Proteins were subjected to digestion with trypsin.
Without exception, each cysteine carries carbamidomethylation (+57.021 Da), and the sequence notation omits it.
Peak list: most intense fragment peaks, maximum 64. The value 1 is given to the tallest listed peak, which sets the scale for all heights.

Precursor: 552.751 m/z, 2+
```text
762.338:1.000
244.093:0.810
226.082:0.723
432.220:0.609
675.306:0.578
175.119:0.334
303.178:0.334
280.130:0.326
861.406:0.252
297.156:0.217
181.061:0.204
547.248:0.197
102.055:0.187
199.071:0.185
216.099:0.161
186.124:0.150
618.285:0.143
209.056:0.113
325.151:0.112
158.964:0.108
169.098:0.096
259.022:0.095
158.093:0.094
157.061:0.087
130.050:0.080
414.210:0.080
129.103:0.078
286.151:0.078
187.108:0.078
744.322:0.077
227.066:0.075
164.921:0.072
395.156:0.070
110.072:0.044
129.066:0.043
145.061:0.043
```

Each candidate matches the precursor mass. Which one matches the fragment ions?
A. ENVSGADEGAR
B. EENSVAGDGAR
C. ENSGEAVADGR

Selected: A, ENVSGADEGAR.

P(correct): 0.99
Interpreted peaks:
y1	175.12
y3	303.18
y4	432.22
y5	547.25
y6	618.29
y7	675.31
y8	762.34
y9	861.41
b2	244.09
y1-NH3	158.09
y3-NH3	286.15
y4-H2O	414.21
y8-H2O	744.32
b2-H2O	226.08
b2-NH3	227.07
b3-H2O	325.15
a1	102.06
a2	216.10
int(GA)	129.07
int(SG)	145.06
int(VS-H2O)	169.10
int(VS)	187.11